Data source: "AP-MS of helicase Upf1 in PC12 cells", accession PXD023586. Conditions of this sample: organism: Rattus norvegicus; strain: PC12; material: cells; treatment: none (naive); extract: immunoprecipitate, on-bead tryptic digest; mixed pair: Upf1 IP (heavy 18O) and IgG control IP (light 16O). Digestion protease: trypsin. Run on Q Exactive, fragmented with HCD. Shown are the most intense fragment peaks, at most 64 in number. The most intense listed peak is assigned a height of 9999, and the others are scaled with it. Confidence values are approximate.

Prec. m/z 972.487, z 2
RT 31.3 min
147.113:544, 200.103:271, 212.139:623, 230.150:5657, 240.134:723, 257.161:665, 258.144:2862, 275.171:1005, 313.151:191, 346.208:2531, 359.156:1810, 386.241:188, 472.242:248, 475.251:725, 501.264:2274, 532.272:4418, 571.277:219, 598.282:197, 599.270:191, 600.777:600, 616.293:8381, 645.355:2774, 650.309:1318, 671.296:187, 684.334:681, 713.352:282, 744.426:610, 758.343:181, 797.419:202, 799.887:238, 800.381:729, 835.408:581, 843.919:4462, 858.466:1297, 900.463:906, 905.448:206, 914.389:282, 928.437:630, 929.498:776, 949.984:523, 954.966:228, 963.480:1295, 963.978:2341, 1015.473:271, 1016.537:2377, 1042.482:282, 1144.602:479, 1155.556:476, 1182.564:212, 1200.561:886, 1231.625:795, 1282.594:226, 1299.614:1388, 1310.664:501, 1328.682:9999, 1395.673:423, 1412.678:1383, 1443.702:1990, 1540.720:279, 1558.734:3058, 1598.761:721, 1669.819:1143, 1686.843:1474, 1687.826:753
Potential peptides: {"SLKDDPSQSNNLLGEAQK": "highly likely, 90%"}
PTMs: none
Monoisotopic mass: 1942.9596 Da
Cleavages seen: 6 of 17
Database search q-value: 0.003
Termini: one end was not made by the enzyme
Order taken from the database: S1-L12
Peak labels:
y1	147.113
y2-H2O	257.161
y2-NH3	258.144
y2	275.171
internal PSQ	313.151
y3	346.208
internal KDD	359.156
internal LKDD	472.242
y4	475.251
y5	532.272
y6	645.355
b12^2	650.309
b15^2	799.887
b16^2	835.408
precursor-H2O^2	963.480
precursor-NH3^2	963.978
b12-NH3	1282.594
b12	1299.614
b13-NH3	1395.673
b15	1598.761